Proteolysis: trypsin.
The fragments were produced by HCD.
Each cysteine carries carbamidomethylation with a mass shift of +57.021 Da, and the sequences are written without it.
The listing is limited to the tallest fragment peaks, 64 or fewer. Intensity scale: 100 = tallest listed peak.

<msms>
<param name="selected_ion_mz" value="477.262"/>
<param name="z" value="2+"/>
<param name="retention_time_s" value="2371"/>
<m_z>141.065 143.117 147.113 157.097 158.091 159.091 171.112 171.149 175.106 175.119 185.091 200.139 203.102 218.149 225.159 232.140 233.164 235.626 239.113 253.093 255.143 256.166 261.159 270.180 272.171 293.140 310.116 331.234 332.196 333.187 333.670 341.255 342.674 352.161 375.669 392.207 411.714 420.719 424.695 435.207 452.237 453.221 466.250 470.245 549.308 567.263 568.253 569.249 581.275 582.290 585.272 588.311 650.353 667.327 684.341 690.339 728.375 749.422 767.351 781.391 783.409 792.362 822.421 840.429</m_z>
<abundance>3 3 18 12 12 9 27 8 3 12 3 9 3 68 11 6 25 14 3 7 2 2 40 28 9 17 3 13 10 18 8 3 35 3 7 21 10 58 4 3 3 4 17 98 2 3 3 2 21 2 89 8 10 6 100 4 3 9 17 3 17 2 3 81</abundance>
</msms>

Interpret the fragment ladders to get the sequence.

With m/z 477.262 and charge 2+, the precursor has a neutral mass of 952.509 Da.

y series from the C-terminal end, starting value H2O + H+ (19.018):
y1 175.119: +156.101 = R
y2 232.140: +57.021 = G
y3 333.187: +101.047 = T
y4 470.245: +137.058 = H
y5 585.272: +115.027 = D
y6 684.341: +99.069 = V
y7 783.409: +99.068 = V
y8 840.429: +57.020 = G
Interval from the last y ion to the full peptide (MH+): 113.09 = L/I

The b-ion series, read from the N-terminus, with a start of 1.007 (one proton):
b2 171.112: +170.105 = a gap that fits A + V, or G + L/I (order open)
b3 270.180: +99.068 = V

The peptide that matches is IGVVDHTGR, with a calculated mass of 952.509 Da. The steps do not tell L from I, so the letters chosen there are not shown by the ladders.

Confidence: confident, 99%
Peak annotations: 143.117 [a2], 157.097 [int(GV)], 158.091 [y1-NH3], 171.112 [b2], 175.119 [y1], 232.140 [y2], 235.626 [y4 2+], 239.113 [int(HT)], 253.093 [int(DH)], 256.166 [int(GVV)], 270.180 [b3], 293.140 [y5 2+], 333.187 [y3], 333.670 [y6-H2O 2+], 342.674 [y6 2+], 352.161 [int(VDH)], 392.207 [y7 2+], 411.714 [y8-H2O 2+], 420.719 [y8 2+], 452.237 [y4-H2O], 453.221 [y4-NH3], 470.245 [y4], 567.263 [y5-H2O], 585.272 [y5], 684.341 [y6], 783.409 [y7], 822.421 [y8-H2O], 840.429 [y8]